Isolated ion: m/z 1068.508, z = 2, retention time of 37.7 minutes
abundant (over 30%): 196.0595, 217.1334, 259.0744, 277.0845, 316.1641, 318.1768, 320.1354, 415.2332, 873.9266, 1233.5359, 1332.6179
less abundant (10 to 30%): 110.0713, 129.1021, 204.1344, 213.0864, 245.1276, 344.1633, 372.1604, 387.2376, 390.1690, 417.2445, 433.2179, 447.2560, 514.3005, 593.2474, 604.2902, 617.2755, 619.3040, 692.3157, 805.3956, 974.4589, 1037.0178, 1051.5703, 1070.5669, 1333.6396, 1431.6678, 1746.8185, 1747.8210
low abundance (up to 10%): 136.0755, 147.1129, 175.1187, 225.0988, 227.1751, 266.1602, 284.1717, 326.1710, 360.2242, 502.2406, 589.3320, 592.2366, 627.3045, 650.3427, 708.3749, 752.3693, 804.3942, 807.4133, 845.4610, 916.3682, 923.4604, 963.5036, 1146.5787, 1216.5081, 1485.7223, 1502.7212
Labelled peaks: 147.1129 is y1+, 204.1344 is y2+, 318.1768 is y3+, 417.2445 is y4+, 708.3749 is y6+, 974.4589 is y8+, 1233.5359 is y11+, 617.2755 is y11++, 1332.6179 is y12+, 1431.6678 is y13+, 1502.7212 is y14+, 1746.8185 is y16+, 873.9266 is y16++, 277.0845 is b2+, 390.1690 is b3+, 804.3942 is b7+, 129.1021 is y1-H2O+, 1216.5081 is y11-NH3+, 213.0864 is b2-CH4SO+, 259.0744 is b2-H2O+, 326.1710 is b3-CH4SO+, 372.1604 is b3-H2O+, 217.1334 is int PF-CO, 245.1276 is int PF, 316.1641 is int PFA, 415.2332 is int PFAV, 514.3005 is int PFAVV, 110.0713 is imm(H), 136.0755 is imm(Y), 1747.8210 is y16+ 13C
Candidates:
1. EM[Oxidation]IPFAVVGSDHEYQVNGK, confident, 99%
Matched intensity: 63%; Backbone bonds with an ion: 12 of 18; From protein: Septin-9 (SEPTIN9, Q9UHD8); Observed mass: 2135.001 Da

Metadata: Taxonomy: Homo sapiens. Experimental condition: run type: fraction series; strain: HCCLM3; material: cells; health: hepatocellular carcinoma; method: Q Exactive, data-dependent LC-MS/MS. Precursor fragmentation: HCD.